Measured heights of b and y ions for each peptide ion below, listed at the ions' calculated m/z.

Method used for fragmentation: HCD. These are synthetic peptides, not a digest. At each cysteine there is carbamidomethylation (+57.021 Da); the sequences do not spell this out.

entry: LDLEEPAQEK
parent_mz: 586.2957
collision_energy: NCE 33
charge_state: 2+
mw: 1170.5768
data:
- {mz: 147.113, intensity: 4, ann: "y1"}
- {mz: 229.118, intensity: 38, ann: "b2"}
- {mz: 276.155, intensity: 6, ann: "y2"}
- {mz: 286.656, intensity: 3, ann: "y5²⁺"}
- {mz: 342.202, intensity: 8, ann: "b3"}
- {mz: 404.214, intensity: 9, ann: "y3"}
- {mz: 471.245, intensity: 3, ann: "b4"}
- {mz: 475.251, intensity: 9, ann: "y4"}
- {mz: 572.304, intensity: 100, ann: "y5"}
- {mz: 600.288, intensity: 1, ann: "b5"}
- {mz: 701.346, intensity: 28, ann: "y6"}
- {mz: 830.389, intensity: 32, ann: "y7"}
- {mz: 943.473, intensity: 25, ann: "y8"}
- {mz: 1058.500, intensity: 24, ann: "y9"}

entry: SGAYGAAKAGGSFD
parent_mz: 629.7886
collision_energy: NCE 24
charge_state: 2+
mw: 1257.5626
data:
- {mz: 134.045, intensity: 4, ann: "y1"}
- {mz: 145.061, intensity: 14, ann: "b2"}
- {mz: 216.098, intensity: 50, ann: "b3"}
- {mz: 281.113, intensity: 23, ann: "y2"}
- {mz: 368.145, intensity: 3, ann: "y3"}
- {mz: 379.161, intensity: 23, ann: "b4"}
- {mz: 425.167, intensity: 2, ann: "y4"}
- {mz: 436.183, intensity: 11, ann: "b5"}
- {mz: 482.188, intensity: 4, ann: "y5"}
- {mz: 489.736, intensity: 4, ann: "b12²⁺"}
- {mz: 507.220, intensity: 16, ann: "b6"}
- {mz: 522.243, intensity: 34, ann: "y11²⁺"}
- {mz: 553.225, intensity: 9, ann: "y6"}
- {mz: 557.762, intensity: 7, ann: "y12²⁺"}
- {mz: 563.270, intensity: 5, ann: "b13²⁺"}
- {mz: 578.257, intensity: 10, ann: "b7"}
- {mz: 586.273, intensity: 1, ann: "y13²⁺"}
- {mz: 681.320, intensity: 21, ann: "y7"}
- {mz: 706.352, intensity: 3, ann: "b8"}
- {mz: 752.357, intensity: 42, ann: "y8"}
- {mz: 777.389, intensity: 6, ann: "b9"}
- {mz: 823.394, intensity: 28, ann: "y9"}
- {mz: 834.410, intensity: 5, ann: "b10"}
- {mz: 880.416, intensity: 100, ann: "y10"}
- {mz: 891.432, intensity: 4, ann: "b11"}
- {mz: 978.464, intensity: 15, ann: "b12"}
- {mz: 1043.479, intensity: 23, ann: "y11"}
- {mz: 1114.516, intensity: 2, ann: "y12"}

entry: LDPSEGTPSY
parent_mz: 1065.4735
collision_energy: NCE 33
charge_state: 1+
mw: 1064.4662
data:
- {mz: 182.081, intensity: 2, ann: "y1"}
- {mz: 229.118, intensity: 4, ann: "b2"}
- {mz: 269.113, intensity: 17, ann: "y2"}
- {mz: 326.171, intensity: 1, ann: "b3"}
- {mz: 366.166, intensity: 100, ann: "y3"}
- {mz: 413.203, intensity: 3, ann: "b4"}
- {mz: 467.214, intensity: 13, ann: "y4"}
- {mz: 524.235, intensity: 7, ann: "y5"}
- {mz: 542.246, intensity: 7, ann: "b5"}
- {mz: 599.267, intensity: 11, ann: "b6"}
- {mz: 653.278, intensity: 2, ann: "y6"}
- {mz: 700.315, intensity: 59, ann: "b7"}
- {mz: 837.362, intensity: 25, ann: "y8"}
- {mz: 884.400, intensity: 2, ann: "b9"}